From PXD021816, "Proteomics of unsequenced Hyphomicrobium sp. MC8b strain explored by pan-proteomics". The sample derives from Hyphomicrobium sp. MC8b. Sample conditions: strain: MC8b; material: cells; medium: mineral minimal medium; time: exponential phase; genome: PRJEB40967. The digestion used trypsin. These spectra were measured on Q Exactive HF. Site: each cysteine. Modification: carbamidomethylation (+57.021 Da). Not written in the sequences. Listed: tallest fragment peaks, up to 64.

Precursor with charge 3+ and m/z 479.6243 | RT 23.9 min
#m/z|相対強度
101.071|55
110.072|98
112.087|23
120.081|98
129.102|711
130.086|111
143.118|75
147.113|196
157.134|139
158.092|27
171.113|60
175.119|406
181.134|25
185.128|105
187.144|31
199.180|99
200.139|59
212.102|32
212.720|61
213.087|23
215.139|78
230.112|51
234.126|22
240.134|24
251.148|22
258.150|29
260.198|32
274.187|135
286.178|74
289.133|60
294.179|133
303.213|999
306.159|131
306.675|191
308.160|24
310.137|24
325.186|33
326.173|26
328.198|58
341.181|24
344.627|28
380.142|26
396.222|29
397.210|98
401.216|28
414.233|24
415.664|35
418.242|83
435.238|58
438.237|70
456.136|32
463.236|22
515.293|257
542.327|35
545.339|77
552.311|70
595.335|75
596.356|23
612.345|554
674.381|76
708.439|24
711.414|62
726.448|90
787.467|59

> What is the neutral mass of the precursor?
A neutral mass of 1435.851 Da follows from (m/z − 1.00728) × 3.

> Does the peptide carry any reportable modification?
No, nothing to report.

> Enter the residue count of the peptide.
13 amino acid residues.

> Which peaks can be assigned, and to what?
[(175.12, "y1"), (303.21, "y2"), (418.24, "y3"), (515.29, "y4"), (258.15, "y4²⁺"), (612.35, "y5"), (306.68, "y5²⁺"), (711.41, "y6"), (200.14, "b2"), (328.20, "b3"), (542.33, "b5"), (726.45, "b7"), (158.09, "y1-NH3"), (401.22, "y3-NH3"), (708.44, "b7-H2O"), (157.13, "internal-LA-CO"), (185.13, "internal-LA"), (187.14, "internal-TL-CO"), (212.10, "internal-QT-H2O"), (213.09, "internal-PD"), (215.14, "internal-TL"), (230.11, "internal-QT"), (294.18, "internal-VPP"), (310.14, "internal-PPD"), (341.18, "internal-PDK"), (414.23, "internal-QTLA"), (438.24, "internal-PPDK"), (101.07, "imm(Q)"), (112.09, "imm(R-NH3)")]

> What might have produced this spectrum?
AKQTLALVPPDKR
Conf.: high

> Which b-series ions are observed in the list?
b2, b3, b5 and b7.

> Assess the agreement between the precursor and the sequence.
Against the calculated m/z of 479.6243, the error is 0.0 ppm.

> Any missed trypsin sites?
The peptide has 2, after K2 and K12.